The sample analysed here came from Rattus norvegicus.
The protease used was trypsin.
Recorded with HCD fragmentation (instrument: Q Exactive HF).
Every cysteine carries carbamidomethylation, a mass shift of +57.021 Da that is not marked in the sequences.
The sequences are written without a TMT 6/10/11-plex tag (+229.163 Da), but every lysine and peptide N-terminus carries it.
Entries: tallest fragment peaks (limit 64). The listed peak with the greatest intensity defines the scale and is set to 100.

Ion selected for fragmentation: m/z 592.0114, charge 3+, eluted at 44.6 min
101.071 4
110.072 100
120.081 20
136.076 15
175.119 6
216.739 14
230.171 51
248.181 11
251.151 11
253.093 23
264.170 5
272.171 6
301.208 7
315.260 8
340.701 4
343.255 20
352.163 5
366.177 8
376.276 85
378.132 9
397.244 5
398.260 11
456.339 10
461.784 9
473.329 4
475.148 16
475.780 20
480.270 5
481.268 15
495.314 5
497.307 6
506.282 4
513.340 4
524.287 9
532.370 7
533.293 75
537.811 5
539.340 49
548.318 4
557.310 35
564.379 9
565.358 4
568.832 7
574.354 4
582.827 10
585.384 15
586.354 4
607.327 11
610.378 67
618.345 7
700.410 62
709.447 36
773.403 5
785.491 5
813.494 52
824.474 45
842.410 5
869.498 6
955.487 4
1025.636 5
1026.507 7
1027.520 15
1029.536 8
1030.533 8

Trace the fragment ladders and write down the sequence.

The precursor ion (m/z 592.0114, charge 3+) has a neutral mass of 1773.012 Da.

The y series goes from the C-terminus, and its starting value is water plus a proton (19.018):
y1 376.276: +357.258 = K(+229.16)
y2 539.340: +163.064 = Y
y3 610.378: +71.038 = A
y4 709.447: +99.069 = V
y5 824.474: +115.027 = D
End of the y ladder to MH+: 949.55 = a gap, not read here

Beginning at a proton (1.007), read the b ions from the N-terminus:
b1 343.255: +342.248 = L/I with the terminal +229.16
b2 456.339: +113.084 = L/I
b3 585.384: +129.045 = E
b4 700.410: +115.026 = perhaps D
b5 813.494: +113.084 = L/I

The complement of y 824.474 lies 137.06 from b 813.494: H

Sequence with mass gaps: LLE<gap 115.026>LHDVAYK. Mass does not tell L from I, so L stands for either.

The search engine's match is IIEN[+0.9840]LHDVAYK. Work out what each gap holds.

N[+0.9840] accounts for the 115.026 gap (calc. 115.027).
Peptide mass: 1773.008 Da (calculated).

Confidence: confident, 99%
Fragment matches: 110.07 imm. H, 136.08 imm. Y, 230.17 intact tag, 251.15 int. LH, 253.09 int. HD, 315.26 a1, 343.26 b1, 352.16 int. HDV, 366.18 int. N[+0.9840]LH, 376.28 y1, 456.34 b2, 475.78 b6^2, 481.27 y6^2, 524.29 b7-H2O^2, 533.29 b7^2, 537.81 y7^2, 539.34 y2, 582.83 b8^2, 585.38 b3, 610.38 y3, 618.35 b9^2, 700.41 b4, 709.45 y4, 813.49 b5, 824.47 y5